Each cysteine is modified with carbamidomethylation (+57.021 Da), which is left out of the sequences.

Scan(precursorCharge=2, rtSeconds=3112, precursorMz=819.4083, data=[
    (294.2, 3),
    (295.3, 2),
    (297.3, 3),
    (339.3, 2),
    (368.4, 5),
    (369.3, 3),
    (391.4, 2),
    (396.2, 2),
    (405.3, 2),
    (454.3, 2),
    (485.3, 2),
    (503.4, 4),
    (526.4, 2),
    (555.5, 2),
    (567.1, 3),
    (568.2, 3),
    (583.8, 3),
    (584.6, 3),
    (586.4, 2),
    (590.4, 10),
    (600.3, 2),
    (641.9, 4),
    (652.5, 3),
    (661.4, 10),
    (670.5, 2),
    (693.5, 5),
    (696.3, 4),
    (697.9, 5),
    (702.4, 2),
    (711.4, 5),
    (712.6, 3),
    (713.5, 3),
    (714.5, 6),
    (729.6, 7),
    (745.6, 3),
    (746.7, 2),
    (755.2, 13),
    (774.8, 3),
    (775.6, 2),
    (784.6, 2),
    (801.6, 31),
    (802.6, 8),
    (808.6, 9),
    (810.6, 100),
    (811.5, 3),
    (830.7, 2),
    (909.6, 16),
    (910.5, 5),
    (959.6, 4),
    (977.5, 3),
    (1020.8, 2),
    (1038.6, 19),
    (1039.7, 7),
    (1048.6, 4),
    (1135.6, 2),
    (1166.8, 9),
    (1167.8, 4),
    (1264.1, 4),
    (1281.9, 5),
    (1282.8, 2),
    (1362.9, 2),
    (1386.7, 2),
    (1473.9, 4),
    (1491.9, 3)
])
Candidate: ENLDKETFASQVEK [99%]
Mods: none | Formula: C70H112N18O27 | Matched intensity: 62% | Cleavages seen: 8 of 13 | Source protein: Disulfide bond formation protein D (bdbD, O32218) | Location: 166-179 | Protein's organism: Bacillus subtilis
Assigned peaks: 339.3 = b3-H2O | 454.3 = b4-H2O | 485.3 = y4-H2O | 503.4 = y4 | 590.4 = y5 | 600.3 = b5 | 661.4 = y6 | 711.4 = b6-H2O | 712.6 = b6-H2O 13C | 729.6 = b6 | 755.2 = y13 2+ | 808.6 = y7 | 810.6 = precursor-H2O 2+ | 909.6 = y8 | 910.5 = y8 13C | 959.6 = b8-H2O | 977.5 = b8 | 1038.6 = y9 | 1039.7 = y9 13C | 1048.6 = b9 | 1135.6 = b10 | 1166.8 = y10 | 1167.8 = y10 13C | 1473.9 = b13-H2O

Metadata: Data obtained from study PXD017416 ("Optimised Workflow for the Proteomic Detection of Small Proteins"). The biological source of the sample is Bacillus subtilis subsp. subtilis str. 168. Recorded for this sample: strain: 168 trp+; material: cells; extract: trypsin digest; method: LTQ Orbitrap Elite, CID. Peptides were generated by digestion with trypsin. MS2 fragmentation method: CID. Fragment tolerance: 0.5 m/z.